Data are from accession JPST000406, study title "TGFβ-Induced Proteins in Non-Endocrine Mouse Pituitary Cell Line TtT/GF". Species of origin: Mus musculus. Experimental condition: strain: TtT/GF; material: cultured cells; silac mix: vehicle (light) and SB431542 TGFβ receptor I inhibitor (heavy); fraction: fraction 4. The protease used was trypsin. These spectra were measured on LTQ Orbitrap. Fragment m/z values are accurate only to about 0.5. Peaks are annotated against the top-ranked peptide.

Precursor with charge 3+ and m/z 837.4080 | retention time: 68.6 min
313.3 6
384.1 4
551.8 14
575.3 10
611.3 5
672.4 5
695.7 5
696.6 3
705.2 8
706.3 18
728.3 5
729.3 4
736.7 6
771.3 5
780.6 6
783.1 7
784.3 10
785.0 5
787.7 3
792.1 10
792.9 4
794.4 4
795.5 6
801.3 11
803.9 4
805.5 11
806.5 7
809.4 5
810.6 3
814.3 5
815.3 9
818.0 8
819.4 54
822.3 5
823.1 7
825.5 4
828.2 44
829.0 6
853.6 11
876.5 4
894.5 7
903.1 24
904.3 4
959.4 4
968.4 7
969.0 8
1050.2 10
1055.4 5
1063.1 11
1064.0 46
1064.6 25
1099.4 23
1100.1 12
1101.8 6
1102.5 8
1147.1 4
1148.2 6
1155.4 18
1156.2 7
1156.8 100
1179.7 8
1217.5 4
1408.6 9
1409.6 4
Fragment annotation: 575.3 (y4), 706.3 (y5 +M), 805.5 (y6 +V), 1102.5 (y9 +PEA), 551.8 (y9++), 1217.5 (y10 +D), 1064.0 (y18++), 1156.8 (y20++ +NA), 384.1 (b4), 1408.6 (b13), 818.0 (b15++ +PE), 853.6 (b16++ +A), 903.1 (b17++ +V), 968.4 (b18++ +M), 1050.2 (b19++ +Y), 1179.7 (b21++ +VC[Carbamidomethyl]), 1099.4 (y19++ or b20++), 806.5 (y6 13C), 1409.6 (b13 13C)
Peptide call: VVNAPIFHVNSDDPEAVMYVC[Carbamidomethyl]K[Label:13C(6)] (confidence 0.99)
Modifications: carbamidomethylation on C21 and a heavy SILAC label on K22; Calculated mass: 2509.2077 Da; Bond coverage: 10 of 21; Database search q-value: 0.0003; Observed mass: 2509.202 Da; Order not shown by the fragments: N3-A4, P5-D12, P14-E15, V20-C21